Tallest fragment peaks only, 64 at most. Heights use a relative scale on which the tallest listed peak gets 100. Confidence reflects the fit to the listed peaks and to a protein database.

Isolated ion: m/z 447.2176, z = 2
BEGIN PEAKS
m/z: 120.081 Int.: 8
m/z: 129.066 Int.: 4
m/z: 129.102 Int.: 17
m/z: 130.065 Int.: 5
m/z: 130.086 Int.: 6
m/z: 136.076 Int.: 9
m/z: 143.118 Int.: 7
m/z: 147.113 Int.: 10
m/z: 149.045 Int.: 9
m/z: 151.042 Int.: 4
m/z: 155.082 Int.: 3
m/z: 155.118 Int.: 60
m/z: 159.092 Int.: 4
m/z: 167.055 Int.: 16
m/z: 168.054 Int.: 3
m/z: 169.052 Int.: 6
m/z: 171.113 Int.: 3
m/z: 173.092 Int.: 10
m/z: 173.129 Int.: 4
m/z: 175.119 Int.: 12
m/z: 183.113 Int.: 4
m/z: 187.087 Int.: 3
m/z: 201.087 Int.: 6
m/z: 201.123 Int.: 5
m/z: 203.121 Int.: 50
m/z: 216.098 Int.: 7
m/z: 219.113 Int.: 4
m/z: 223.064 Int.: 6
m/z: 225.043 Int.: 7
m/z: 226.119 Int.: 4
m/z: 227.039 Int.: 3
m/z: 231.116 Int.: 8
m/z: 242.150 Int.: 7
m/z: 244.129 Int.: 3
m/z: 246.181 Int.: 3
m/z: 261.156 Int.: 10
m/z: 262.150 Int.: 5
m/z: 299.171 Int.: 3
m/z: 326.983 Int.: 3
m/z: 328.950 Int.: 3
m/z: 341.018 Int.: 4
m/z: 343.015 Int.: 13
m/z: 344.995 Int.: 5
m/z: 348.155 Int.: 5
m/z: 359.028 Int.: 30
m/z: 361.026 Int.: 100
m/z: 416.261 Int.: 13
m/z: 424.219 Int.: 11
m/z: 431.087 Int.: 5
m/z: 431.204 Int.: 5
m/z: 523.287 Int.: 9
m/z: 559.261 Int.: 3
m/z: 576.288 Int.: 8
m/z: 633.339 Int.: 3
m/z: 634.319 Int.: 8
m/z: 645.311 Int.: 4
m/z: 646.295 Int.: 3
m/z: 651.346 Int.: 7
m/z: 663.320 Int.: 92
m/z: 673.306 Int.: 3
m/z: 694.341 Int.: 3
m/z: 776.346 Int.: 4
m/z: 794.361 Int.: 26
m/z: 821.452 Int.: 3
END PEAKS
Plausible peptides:
  VMSQWSR [firm]
Calculated monoisotopic mass: 892.4225 Da
Precursor error: -2.1 ppm
Source protein: Zona pellucida sperm-binding protein 3 (ZP3, P21754)
Measured neutral mass: 892.421 Da
Specificity: one end was not made by the enzyme
Residues whose order the peaks leave open: Q4-W5
Fragment assignments: 175.119 [y_1+] | 262.150 [y_2+] | 576.288 [y_4+] | 663.320 [y_5+] | 794.361 [y_6+] | 231.116 [b_2+] | 431.204 [y_3-NH3+] | 559.261 [y_4-NH3+] | 645.311 [y_5-H2O+] | 646.295 [y_5-NH3+] | 776.346 [y_6-H2O+] | 203.121 [a_2+] | 159.092 [imm(W)]

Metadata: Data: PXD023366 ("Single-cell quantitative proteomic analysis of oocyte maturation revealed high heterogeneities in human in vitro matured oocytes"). The sample was prepared from Homo sapiens. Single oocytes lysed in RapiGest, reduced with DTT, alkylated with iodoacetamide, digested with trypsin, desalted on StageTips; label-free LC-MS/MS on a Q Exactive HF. Enzyme used for proteolysis: trypsin. Acquisition details: instrument Q Exactive HF, fragmentation HCD.